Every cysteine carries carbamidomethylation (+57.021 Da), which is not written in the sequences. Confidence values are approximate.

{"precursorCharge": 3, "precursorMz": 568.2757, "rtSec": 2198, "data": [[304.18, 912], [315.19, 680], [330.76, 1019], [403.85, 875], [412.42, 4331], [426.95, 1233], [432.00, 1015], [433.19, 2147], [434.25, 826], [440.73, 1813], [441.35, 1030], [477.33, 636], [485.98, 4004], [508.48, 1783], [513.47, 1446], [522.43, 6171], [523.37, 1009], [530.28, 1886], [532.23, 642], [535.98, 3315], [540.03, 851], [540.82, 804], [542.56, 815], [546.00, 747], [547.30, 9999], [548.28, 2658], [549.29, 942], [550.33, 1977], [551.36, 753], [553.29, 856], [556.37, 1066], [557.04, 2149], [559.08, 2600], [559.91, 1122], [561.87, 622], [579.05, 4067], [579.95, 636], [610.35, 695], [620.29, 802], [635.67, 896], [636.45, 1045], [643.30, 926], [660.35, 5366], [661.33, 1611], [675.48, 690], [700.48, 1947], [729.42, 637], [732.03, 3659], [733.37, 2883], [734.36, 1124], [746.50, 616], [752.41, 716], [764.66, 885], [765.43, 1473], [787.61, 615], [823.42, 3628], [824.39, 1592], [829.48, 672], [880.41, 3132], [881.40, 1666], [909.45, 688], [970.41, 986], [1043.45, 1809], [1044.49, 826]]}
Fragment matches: 547.30 -> y_4, 522.43 -> b_9^2, 660.35 -> y_5, 412.42 -> y_6^2, 579.05 -> b_10^2, 485.98 -> y_7^2, 823.42 -> y_6, 880.41 -> b_8, 733.37 -> b_7, 548.28 -> y_4 isotope, 433.19 -> y_3, 700.48 -> b_12^2, 530.28 -> y_4-NH3, 440.73 -> b_8^2, 1043.45 -> b_9, 881.40 -> b_8 isotope, 661.33 -> y_5 isotope, 824.39 -> y_6 isotope, 513.47 -> b_9-H2O^2, 734.36 -> b_7 isotope, 330.76 -> y_5^2, 970.41 -> y_7, 643.30 -> y_5-NH3, 304.18 -> y_2, 434.25 -> y_3 isotope, 1044.49 -> b_9 isotope, 542.56 -> y_8^2, 620.29 -> b_6, 315.19 -> b_3
Candidate: GEKSSMLFYINEER
P(correct): 0.99
Modified residues: none | Precursor mass error: +1.2 ppm | Intensity explained: 64% | Bond coverage: 8 of 13 | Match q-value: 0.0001 | Observed mass: 1701.805 Da | Residues the ladder does not order: G1-K3, S4-M6, E13-R14

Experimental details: Recorded for this sample: run type: standard; material: synthetic tryptic peptide pool. MS instrument: Orbitrap Fusion ETD | fragmentation: CID. Fragments were measured at unit resolution, so match them within 0.5 m/z. Source: synthetic peptides.